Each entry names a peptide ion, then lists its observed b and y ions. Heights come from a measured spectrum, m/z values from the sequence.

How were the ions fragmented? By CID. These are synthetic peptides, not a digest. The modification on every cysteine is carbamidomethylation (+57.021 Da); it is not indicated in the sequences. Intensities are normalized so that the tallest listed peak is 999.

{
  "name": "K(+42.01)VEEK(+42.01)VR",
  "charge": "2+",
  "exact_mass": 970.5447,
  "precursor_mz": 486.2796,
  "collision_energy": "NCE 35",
  "mz": [175.119, 270.181, 274.187, 399.224, 444.293, 528.266, 573.336, 698.372, 702.378, 797.440, 801.446],
  "intensity": [40, 280, 70, 100, 100, 30, 180, 40, 999, 50, 50],
  "ion": ["y1", "b2", "y2", "b3", "y3", "b4", "y4", "b5", "y5", "b6", "y6"]
}

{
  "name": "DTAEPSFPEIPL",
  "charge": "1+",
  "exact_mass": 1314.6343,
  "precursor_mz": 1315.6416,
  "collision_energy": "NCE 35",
  "mz": [568.334, 715.403, 748.315, 899.487, 974.410, 1028.530, 1087.494, 1184.547, 1200.615],
  "intensity": [80, 20, 130, 150, 40, 20, 999, 80, 20],
  "ion": ["y5", "y6", "b7", "y8", "b9", "y9", "b10", "b11", "y11"]
}

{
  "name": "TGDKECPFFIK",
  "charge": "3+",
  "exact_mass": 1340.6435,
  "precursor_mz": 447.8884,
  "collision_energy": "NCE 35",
  "mz": [147.113, 159.076, 260.197, 266.124, 274.103, 326.197, 346.139, 394.666, 402.198, 406.212, 407.265, 468.200, 531.241, 534.781, 541.734, 554.334, 592.294, 598.276, 620.805, 651.386, 691.272, 811.417, 940.460],
  "intensity": [30, 50, 20, 10, 10, 220, 170, 20, 10, 40, 120, 30, 30, 50, 60, 70, 360, 20, 999, 400, 110, 10, 10],
  "ion": ["y1", "b2", "y2", "b5^2", "b3", "y5^2", "b6^2", "b7^2", "b4", "y6^2", "y3", "b8^2", "b5", "y8^2", "b9^2", "y4", "y9^2", "b10^2", "y10^2", "y5", "b6", "y6", "y7"]
}

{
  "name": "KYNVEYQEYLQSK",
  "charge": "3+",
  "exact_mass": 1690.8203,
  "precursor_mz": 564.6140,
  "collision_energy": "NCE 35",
  "mz": [234.145, 292.166, 317.663, 319.679, 362.203, 384.200, 399.195, 406.208, 448.230, 463.224, 475.287, 505.277, 527.746, 529.761, 609.277, 634.320, 638.351, 643.817, 665.819, 700.838, 729.849, 767.393, 773.365, 797.383, 895.452, 925.441, 1054.484],
  "intensity": [150, 80, 30, 90, 270, 40, 200, 100, 210, 999, 360, 140, 909, 230, 430, 320, 639, 80, 400, 50, 260, 779, 210, 220, 30, 160, 50],
  "ion": ["y2", "b2", "b5^2", "y5^2", "y3", "y6^2", "b6^2", "b3", "y7^2", "b7^2", "y4", "b4", "b8^2", "y8^2", "b9^2", "b5", "y5", "y10^2", "b10^2", "y11^2", "b11^2", "y6", "b12^2", "b6", "y7", "b7", "b8"]
}

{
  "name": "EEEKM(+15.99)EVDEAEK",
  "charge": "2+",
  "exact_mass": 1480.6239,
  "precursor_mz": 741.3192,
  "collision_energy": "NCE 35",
  "mz": [259.092, 276.155, 347.193, 388.135, 446.192, 476.235, 483.708, 503.705, 516.230, 568.227, 591.262, 603.745, 663.265, 668.266, 676.798, 690.330, 792.308, 819.373, 891.376, 966.408, 1006.403, 1135.446, 1206.483, 1335.526],
  "intensity": [50, 100, 340, 70, 30, 989, 10, 20, 140, 30, 480, 20, 60, 20, 50, 370, 130, 270, 260, 370, 999, 260, 270, 559],
  "ion": ["b2", "y2", "y3", "b3", "b7^2", "y4", "y8^2", "b8^2", "b4", "b9^2", "y5", "b10^2", "b5", "b11^2", "y11^2", "y6", "b6", "y7", "b7", "y8", "b8", "b9", "b10", "b11"]
}

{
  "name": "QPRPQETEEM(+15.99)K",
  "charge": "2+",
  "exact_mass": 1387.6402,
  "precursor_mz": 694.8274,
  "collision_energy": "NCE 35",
  "mz": [226.119, 294.148, 382.220, 423.191, 479.272, 483.736, 548.257, 552.233, 607.331, 621.775, 630.798, 653.281, 736.374, 782.324, 837.421, 966.464, 1007.435, 1095.506, 1242.542, 1260.589],
  "intensity": [10, 230, 30, 100, 20, 20, 100, 70, 150, 140, 20, 480, 370, 60, 150, 519, 40, 999, 190, 100],
  "ion": ["b2", "y2", "b3", "y3", "b4", "b8^2", "b9^2", "y4", "b5", "b10^2", "y10^2", "y5", "b6", "y6", "b7", "b8", "y8", "b9", "b10", "y10"]
}

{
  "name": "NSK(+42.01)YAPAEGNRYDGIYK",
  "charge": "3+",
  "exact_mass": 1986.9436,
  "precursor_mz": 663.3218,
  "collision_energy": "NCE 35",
  "mz": [372.188, 480.282, 535.251, 543.272, 606.288, 643.312, 691.839, 727.357, 808.889, 893.942, 903.421, 937.458],
  "intensity": [120, 30, 30, 30, 30, 20, 200, 330, 999, 180, 10, 20],
  "ion": ["b3", "y4", "b4", "y9^2", "b5", "y11^2", "y12^2", "y13^2", "y14^2", "y15^2", "b8", "y16^2"]
}

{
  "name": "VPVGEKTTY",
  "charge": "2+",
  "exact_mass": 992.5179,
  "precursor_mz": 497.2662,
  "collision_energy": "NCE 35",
  "mz": [182.081, 197.128, 283.129, 296.197, 399.206, 406.729, 447.732, 482.261, 512.271, 610.356, 641.314, 698.336, 711.404, 797.404, 812.451, 894.457],
  "intensity": [40, 90, 20, 40, 50, 20, 999, 20, 20, 20, 30, 300, 20, 220, 70, 60],
  "ion": ["y1", "b2", "y2", "b3", "y7^2", "b8^2", "y8^2", "b5", "y4", "b6", "y5", "y6", "b7", "y7", "b8", "y8"]
}

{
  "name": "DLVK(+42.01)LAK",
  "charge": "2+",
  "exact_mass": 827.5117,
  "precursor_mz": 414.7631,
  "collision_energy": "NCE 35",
  "mz": [147.113, 218.150, 229.118, 300.708, 328.187, 331.234, 341.710, 357.250, 498.292, 501.340, 600.408, 611.376, 682.413],
  "intensity": [100, 100, 440, 130, 190, 110, 10, 60, 50, 519, 999, 100, 170],
  "ion": ["y1", "y2", "b2", "y5^2", "b3", "y3", "b6^2", "y6^2", "b4", "y4", "y5", "b5", "b6"]
}